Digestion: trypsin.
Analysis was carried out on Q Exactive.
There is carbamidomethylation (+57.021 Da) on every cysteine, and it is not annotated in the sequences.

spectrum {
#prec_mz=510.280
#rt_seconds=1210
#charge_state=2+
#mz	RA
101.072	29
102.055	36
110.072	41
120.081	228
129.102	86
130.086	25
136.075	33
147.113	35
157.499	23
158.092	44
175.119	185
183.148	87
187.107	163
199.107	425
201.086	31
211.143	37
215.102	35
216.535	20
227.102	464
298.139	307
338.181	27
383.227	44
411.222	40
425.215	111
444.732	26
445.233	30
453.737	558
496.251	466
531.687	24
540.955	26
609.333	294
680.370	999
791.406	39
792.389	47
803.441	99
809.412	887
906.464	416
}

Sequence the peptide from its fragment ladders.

From precursor m/z 510.280 and charge 2+, the neutral mass comes to 1018.545 Da.

The y-ion series, read from the C-terminus, with a start of 19.018 (water plus a proton):
y1 175.119: +156.101 = R
y2 338.181: +163.062 = Y
y3 425.215: +87.034 = S
y4 496.251: +71.036 = A
y5 609.333: +113.082 = L/I
y6 680.370: +71.037 = A
y7 809.412: +129.042 = E
y8 906.464: +97.052 = P
Final y -> MH+: 113.09 = L/I

Start at 1.007 (a proton) and follow the b series from the N-terminus:
b2 211.143: +210.136 = possibly L/I + P
b4 411.222: +200.079 = possibly A + E

So the match is IPEAIASYR, and its mass works out to 1018.545 Da. The steps do not tell L from I, so the letters chosen there are not shown by the ladders.

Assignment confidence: 0.99
Peak annotations:
| m/z | ion |
|---|---|
| 102.055 | immonium E |
| 136.075 | immonium Y |
| 158.092 | y1-NH3 |
| 175.119 | y1 |
| 183.148 | a2 |
| 199.107 | int(PE-CO) |
| 201.086 | int(EA) |
| 211.143 | b2 |
| 227.102 | int(PE) |
| 298.139 | int(PEA) |
| 338.181 | y2 |
| 383.227 | a4 |
| 411.222 | b4 |
| 425.215 | y3 |
| 444.732 | y8-H2O²⁺ |
| 453.737 | y8²⁺ |
| 496.251 | y4 |
| 609.333 | y5 |
| 680.370 | y6 |
| 791.406 | y7-H2O |
| 792.389 | y7-NH3 |
| 809.412 | y7 |
| 906.464 | y8 |